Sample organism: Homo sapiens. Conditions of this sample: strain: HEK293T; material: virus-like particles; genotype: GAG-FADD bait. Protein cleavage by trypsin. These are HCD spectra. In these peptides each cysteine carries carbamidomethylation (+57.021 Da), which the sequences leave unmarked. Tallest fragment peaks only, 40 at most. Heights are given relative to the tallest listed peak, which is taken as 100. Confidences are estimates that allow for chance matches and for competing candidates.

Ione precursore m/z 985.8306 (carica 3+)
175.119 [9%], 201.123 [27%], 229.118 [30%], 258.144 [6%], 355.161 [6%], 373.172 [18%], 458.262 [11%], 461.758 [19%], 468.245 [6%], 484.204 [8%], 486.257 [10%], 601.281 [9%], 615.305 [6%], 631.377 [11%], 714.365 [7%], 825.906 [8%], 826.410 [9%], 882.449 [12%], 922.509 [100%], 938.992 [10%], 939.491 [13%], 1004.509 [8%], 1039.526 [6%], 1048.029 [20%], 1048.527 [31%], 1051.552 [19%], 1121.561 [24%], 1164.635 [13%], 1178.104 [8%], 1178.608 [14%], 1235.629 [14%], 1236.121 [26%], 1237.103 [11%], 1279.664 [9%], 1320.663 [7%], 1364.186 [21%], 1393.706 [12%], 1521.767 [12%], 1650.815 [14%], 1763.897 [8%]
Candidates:
1. VQ(+0.98)SGLDLFSMLLEQNDLEPGHTELLR, probability 99%
Monoisotopic mass: 2954.4695 Da
Precursor error: +0.1 ppm
Bonds covered: 19 of 25
From protein: FAS-associated death domain protein (FADD, Q13158)
Residues: 39-64
Organism: Homo sapiens
Measured neutral mass: 2954.470 Da
Marked peaks: 175.119 y1, 201.123 a2, 229.118 b2, 258.144 int. SGL, 355.161 b4-H2O, 373.172 b4, 458.262 a5, 461.758 y8 2+, 468.245 b5-H2O, 486.257 b5, 601.281 b6, 631.377 y5, 714.365 b7, 825.906 y14 2+, 826.410 y14 2+ iso1, 882.449 y15 2+, 922.509 y8, 938.992 y16 2+, 939.491 y16 2+ iso1, 1004.509 y17 2+, 1048.029 y18 2+, 1048.527 y18 2+ iso1, 1051.552 y9, 1121.561 y19 2+, 1164.635 y10, 1178.104 y20 2+, 1178.608 y20 2+ iso1, 1279.664 y11, 1320.663 y23 2+, 1364.186 y24 2+, 1393.706 y12, 1521.767 y13, 1650.815 y14, 1763.897 y15